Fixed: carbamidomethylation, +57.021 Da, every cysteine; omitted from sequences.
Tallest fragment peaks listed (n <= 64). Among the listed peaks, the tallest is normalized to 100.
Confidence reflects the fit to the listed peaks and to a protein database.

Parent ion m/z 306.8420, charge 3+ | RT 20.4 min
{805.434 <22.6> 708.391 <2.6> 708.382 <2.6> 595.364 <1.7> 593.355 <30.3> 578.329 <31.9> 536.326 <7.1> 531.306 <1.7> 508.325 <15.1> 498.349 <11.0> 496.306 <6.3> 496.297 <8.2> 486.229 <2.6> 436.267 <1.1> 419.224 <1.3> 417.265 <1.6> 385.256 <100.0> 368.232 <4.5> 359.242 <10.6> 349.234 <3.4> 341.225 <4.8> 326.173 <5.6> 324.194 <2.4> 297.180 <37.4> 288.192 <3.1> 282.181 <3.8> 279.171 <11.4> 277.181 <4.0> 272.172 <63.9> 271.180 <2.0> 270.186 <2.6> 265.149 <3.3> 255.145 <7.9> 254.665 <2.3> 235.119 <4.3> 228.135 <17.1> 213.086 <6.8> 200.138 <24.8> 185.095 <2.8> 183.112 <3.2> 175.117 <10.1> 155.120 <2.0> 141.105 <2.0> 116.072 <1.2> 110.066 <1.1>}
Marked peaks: 175.117 -> y1, 359.242 -> y3, 496.297 -> y4, 593.355 -> y5, 297.180 -> y5++, 708.382 -> y6, 805.434 -> y7, 326.173 -> b3, 271.180 -> y2-NH3
Ranking: {"IPDPHALR": "99%"}
Order taken from the database: A6-L7

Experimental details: Proteins were digested with trypsin.